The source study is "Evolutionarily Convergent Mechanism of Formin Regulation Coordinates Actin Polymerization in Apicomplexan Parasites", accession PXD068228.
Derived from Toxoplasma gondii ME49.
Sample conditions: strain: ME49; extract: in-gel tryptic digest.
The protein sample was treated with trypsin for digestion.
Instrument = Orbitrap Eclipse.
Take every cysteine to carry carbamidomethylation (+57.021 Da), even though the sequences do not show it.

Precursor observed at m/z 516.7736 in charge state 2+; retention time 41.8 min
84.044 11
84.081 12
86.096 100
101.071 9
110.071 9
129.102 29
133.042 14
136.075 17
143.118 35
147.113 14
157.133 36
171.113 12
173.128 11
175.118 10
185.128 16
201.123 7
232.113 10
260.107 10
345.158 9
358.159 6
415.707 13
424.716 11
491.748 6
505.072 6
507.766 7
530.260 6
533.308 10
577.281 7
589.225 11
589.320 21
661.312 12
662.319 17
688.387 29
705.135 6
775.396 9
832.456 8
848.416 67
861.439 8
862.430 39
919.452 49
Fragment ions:
mz,ion
84.044,E-H2O immonium
84.081,K-NH3 immonium
86.096,L/I immonium
129.102,y1-H2O
133.042,C(cam) immonium
147.113,y1
157.133,a2
185.128,b2
232.113,int. CV-CO
260.107,int. CV
345.158,b3
358.159,int. VEE
415.707,y7-H2O^2
424.716,y7^2
507.766,p-H2O^2
589.320,y5
688.387,y6
848.416,y7
919.452,y8
Assignment: LACVEEALK - 99%
Mods: only the fixed ones
Precursor error: +0.5 ppm
Explained intensity: 64%
Taxon: Toxoplasma gondii
Precursor neutral mass: 1031.533 Da
Residues whose order the peaks leave open: E5-L8